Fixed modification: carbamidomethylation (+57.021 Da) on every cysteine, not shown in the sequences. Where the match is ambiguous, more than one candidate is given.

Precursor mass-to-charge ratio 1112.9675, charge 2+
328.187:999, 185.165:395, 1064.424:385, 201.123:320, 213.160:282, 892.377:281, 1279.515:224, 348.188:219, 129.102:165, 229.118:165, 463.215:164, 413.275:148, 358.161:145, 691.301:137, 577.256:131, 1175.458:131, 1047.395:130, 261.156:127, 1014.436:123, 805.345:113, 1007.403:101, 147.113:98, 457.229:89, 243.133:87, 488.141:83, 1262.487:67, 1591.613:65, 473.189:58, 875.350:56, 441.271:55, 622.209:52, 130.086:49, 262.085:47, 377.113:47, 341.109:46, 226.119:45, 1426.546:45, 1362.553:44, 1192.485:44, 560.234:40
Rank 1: IVDIEDNM[+15.9949]SQGDSNNNDSNK
Assignment confidence: 0.99
Calculated monoisotopic mass: 2223.9186 Da | Error: +0.8 ppm | Backbone bonds with an ion: 16 of 19 | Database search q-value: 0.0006 | Residues whose order the peaks leave open: I1-V2, E5-N7
Fragment ions: 147.11: y1, 261.16: y2, 348.19: y3, 463.22: y4, 577.26: y5, 691.30: y6, 805.35: y7, 892.38: y8, 1007.40: y9, 1064.42: y10, 1192.49: y11, 1279.52: y12, 1426.55: y13, 213.16: b2, 328.19: b3, 441.27: b4, 129.10: y1-H2O, 130.09: y1-NH3, 560.23: y5-NH3, 875.35: y8-NH3, 1047.40: y10-NH3, 1175.46: y11-NH3, 1262.49: y12-NH3, 1362.55: y13-CH4SO, 1591.61: y15-CH4SO, 185.17: a2, 413.28: a4, 201.12: internal DI-CO, 229.12: internal DI, 243.13: internal IE, 262.09: internal NM[+15.9949], 358.16: internal DIE, 377.11: internal DNM[+15.9949], 457.23: internal VDIE, 473.19: internal DIED

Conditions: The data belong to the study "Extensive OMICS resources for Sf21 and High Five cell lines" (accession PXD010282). Species listed for the study: Spodoptera frugiperda and Trichoplusia ni. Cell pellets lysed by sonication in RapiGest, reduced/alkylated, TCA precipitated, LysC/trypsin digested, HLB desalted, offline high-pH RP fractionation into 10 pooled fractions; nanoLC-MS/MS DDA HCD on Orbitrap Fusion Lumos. Recorded for this sample: strain: Sf21; material: cells; extract: tryptic peptides, high pH reversed-phase prefractionated; method: MaxQuant Andromeda peak list, HCD FTMS. The protease used was trypsin. Processing: isotope clusters collapsed and converted to charge 1; other peaks left as measured.